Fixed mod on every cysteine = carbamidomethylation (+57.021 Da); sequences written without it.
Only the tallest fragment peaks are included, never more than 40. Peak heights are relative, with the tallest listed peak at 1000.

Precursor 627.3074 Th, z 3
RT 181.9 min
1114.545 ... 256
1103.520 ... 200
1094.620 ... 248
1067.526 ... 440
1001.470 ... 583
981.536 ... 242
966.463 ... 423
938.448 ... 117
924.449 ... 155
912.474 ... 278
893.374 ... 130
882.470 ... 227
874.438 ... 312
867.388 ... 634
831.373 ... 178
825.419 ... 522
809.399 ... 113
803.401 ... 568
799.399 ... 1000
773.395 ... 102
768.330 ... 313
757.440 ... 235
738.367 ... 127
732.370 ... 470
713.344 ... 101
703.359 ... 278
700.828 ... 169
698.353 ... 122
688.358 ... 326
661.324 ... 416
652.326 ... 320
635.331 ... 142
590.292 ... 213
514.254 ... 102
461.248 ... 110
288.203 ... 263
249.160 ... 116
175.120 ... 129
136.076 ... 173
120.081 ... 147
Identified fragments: imm Y = 136.076 | y1 = 175.120 | y4 = 461.248 | y5 = 590.292 | y6 = 661.324 | y7 = 732.370 | y8 = 803.401 | y9 = 874.438 | b8 = 893.374
Proposed peptide: AAVYNMQDLAAAAENATR
Conf.: 90%
Could also be: -
Chemical formula: C78H126N24O28S
Theoretical neutral mass: 1878.8894 Da
Error: +5.8 ppm
Bond coverage: 8 of 17
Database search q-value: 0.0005
Observed mass: 1878.900 Da
Order not fixed by the main ion series: A1-D8, N15-T17
Likely co-fragmented peptide: TMTERPDIGIVLINQHVADDIR/4 at m/z 627.33, with y2 = 288.203 | y6 = 688.358 | y7 = 825.419 | b7 = 831.373 | b9 = 1001.470 | y9 = 1067.526

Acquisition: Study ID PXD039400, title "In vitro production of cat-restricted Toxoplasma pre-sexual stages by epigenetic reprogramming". Organisms in this study: Homo sapiens and Toxoplasma gondii RH. Recorded for this sample: strain: RH AP2XII-1 mAID / AP2XI-2 mAID; material: infected human foreskin fibroblast cells; genotype: AP2XII-1 and AP2XI-2 conditional double knockdown (auxin-inducible degron); treatment: indole-3-acetic acid (AP2 depletion); time: 48 h; medium: DMEM with 10% fetal bovine serum. Digestion was done with trypsin. Instrument | Q Exactive HF.